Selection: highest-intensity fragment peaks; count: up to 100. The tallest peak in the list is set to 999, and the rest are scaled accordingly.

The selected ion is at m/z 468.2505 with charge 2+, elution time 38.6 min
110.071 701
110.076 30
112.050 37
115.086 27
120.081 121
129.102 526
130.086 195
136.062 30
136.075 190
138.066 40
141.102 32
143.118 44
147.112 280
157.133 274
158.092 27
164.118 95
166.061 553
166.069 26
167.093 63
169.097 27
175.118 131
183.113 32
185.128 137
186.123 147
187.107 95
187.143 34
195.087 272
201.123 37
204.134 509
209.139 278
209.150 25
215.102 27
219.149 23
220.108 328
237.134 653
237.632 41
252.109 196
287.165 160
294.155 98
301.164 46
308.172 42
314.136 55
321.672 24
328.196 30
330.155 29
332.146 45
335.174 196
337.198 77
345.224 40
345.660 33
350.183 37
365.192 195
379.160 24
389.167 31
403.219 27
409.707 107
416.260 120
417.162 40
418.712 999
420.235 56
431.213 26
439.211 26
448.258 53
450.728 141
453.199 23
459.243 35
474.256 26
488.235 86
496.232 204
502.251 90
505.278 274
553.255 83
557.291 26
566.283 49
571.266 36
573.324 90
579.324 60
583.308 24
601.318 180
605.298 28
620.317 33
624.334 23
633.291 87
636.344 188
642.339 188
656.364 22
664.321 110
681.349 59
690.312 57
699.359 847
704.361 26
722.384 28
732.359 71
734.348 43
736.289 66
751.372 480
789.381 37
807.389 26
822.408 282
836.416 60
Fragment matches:
* 147.112 = y1 +K
* 204.134 = y2 +G
* 335.174 = y3 +M
* 448.258 = y4 +L
* 505.278 = y5 +G
* 642.339 = y6 +H
* 321.672 = y6 2+
* 699.359 = y7 +G
* 350.183 = y7 2+
* 836.416 = y8 +H
* 418.712 = y8 2+
* 237.134 = b2 +VH
* 294.155 = b3 +G
* 431.213 = b4 +H
* 488.235 = b5 +G
* 601.318 = b6 +L
* 301.164 = b6 2+
* 732.359 = b7 +M
* 789.381 = b8 +G
* 129.102 = y1-H2O
* 130.086 = y1-NH3
* 186.123 = y2-H2O
* 187.107 = y2-NH3
* 583.308 = b6-H2O
* 209.139 = a2
* 403.219 = a4
* 573.324 = a6
* 704.361 = a7
* 459.243 = parent-H2O 2+
* 167.093 = int. HG-CO
* 195.087 = int. HG
* 252.109 = int. GHG
* 308.172 = int. HGL
* 332.146 = int. HGH
* 365.192 = int. GHGL
* 389.167 = int. HGHG
* 439.211 = int. HGLM
* 110.071 = Imm-H
Possible peptides:
1. VHGHGLMGK [0.90]
Mods: none
Calculated mass: 934.4807 Da
Share of listed intensity explained: 59%
Cleavages seen: 8 of 8
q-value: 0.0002
Measured neutral mass: 934.486 Da
Termini: one end was not made by the enzyme
Residues whose order the peaks leave open: none

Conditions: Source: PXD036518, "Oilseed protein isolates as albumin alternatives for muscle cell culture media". Sample conditions: organism: Brassica napus; material: rapeseed protein isolate; extract: alkaline extraction, acid precipitation, soluble at pH 7.2, ultrafiltration 3 kDa. Enzyme used for proteolysis: trypsin. Tandem mass spectra were obtained on Orbitrap Exploris 480 by means of HCD fragmentation.